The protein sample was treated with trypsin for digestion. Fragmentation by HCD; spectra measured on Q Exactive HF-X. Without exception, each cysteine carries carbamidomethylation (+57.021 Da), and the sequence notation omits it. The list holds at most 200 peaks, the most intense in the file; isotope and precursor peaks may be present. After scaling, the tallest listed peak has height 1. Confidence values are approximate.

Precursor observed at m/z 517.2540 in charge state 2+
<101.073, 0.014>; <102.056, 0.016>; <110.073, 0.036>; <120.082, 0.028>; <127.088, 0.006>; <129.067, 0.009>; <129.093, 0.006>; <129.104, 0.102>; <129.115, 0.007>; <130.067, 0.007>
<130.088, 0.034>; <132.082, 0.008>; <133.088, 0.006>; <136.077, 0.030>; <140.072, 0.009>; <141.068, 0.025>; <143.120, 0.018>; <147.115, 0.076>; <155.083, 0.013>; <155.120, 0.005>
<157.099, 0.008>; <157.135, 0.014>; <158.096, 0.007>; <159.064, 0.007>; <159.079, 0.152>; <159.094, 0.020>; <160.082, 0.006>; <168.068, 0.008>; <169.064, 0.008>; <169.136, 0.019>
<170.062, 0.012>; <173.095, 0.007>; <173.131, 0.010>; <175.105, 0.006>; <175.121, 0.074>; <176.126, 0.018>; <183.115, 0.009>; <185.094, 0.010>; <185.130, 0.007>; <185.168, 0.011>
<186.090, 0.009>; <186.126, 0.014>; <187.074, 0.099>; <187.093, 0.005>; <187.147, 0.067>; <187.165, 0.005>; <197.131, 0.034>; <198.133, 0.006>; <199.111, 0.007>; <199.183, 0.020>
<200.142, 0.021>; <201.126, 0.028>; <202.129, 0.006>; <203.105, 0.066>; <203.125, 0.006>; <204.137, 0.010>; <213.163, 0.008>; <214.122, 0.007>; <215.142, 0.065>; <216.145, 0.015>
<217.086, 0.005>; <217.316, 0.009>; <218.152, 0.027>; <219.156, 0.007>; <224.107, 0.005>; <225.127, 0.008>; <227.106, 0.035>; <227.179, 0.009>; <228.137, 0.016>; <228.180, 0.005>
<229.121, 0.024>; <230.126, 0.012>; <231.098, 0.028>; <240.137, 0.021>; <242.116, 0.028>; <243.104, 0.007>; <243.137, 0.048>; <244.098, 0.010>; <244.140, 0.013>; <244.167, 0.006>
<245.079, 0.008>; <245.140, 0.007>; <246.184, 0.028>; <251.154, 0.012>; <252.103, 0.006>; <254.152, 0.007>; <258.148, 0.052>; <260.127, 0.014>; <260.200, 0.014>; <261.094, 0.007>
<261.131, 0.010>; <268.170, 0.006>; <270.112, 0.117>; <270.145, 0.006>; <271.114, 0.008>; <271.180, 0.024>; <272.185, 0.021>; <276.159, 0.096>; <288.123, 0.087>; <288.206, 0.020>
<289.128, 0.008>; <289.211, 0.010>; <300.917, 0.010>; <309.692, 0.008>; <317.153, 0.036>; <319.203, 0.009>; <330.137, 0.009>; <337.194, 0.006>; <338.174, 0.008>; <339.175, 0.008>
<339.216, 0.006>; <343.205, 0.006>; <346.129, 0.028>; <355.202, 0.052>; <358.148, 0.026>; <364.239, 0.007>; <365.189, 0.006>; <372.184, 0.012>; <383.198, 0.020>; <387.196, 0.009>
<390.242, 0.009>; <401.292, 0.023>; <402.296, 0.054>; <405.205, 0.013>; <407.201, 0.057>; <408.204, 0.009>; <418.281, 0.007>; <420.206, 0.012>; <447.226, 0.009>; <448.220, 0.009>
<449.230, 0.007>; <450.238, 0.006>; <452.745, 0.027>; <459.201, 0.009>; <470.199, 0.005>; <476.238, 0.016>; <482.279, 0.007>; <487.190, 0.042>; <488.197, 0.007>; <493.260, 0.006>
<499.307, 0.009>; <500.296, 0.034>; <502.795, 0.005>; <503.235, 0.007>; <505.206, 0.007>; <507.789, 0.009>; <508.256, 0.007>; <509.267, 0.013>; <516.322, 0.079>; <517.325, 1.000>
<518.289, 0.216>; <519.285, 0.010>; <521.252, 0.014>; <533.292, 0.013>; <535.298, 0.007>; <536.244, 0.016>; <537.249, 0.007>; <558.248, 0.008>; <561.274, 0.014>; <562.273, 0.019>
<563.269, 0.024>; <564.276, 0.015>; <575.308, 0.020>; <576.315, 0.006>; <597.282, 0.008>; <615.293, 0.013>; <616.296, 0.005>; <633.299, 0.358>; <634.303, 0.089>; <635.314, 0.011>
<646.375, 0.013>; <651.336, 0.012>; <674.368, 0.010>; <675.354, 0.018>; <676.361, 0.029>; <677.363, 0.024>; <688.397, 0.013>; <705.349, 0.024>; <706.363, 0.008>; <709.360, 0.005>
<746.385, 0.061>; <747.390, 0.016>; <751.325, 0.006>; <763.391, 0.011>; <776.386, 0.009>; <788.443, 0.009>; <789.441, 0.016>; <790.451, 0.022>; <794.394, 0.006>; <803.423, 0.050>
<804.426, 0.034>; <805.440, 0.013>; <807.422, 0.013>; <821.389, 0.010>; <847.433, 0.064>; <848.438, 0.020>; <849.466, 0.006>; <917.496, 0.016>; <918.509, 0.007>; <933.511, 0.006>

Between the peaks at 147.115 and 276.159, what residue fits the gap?
That is a gap of 129.044, so it matches glutamate (E) (residue mass 129.043).

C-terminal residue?
K = lysine.

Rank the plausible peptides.
DATLPEMEK - very high

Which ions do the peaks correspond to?
147.115 → y1
276.159 → y2
407.201 → y3
536.244 → y4
633.299 → y5
317.153 → y5 2+
746.385 → y6
847.433 → y7
187.074 → b2
288.123 → b3
129.104 → y1-H2O
130.088 → y1-NH3
258.148 → y2-H2O
615.293 → y5-H2O
169.064 → b2-H2O
270.112 → b3-H2O
383.198 → b4-H2O
159.079 → a2
260.127 → a3
155.083 → int. AT-H2O
173.095 → int. AT
187.147 → int. TL-CO
197.131 → int. TL-H2O
199.111 → int. PE-CO
215.142 → int. TL
227.106 → int. PE
261.094 → int. EM
358.148 → int. PEM
487.190 → int. PEME
102.056 → Imm-E
160.082 → a2 13C
198.133 → int. TL-H2O 13C
216.145 → int. TL 13C
271.114 → b3-H2O 13C
289.128 → b3 13C
408.204 → y3 13C
488.197 → int. PEME 13C
537.249 → y4 13C
616.296 → y5-H2O 13C
634.303 → y5 13C
747.390 → y6 13C
848.438 → y7 13C

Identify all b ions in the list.
b2 and b3.

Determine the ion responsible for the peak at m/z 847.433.
m/z 847.433 is y7: the last 7 residues (TLPEMEK), charge 1+.

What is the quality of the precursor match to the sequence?
Against the calculated m/z of 517.2472, the error is +13.2 ppm.

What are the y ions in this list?
y1, y2, y3, y4, y5, y6 and y7.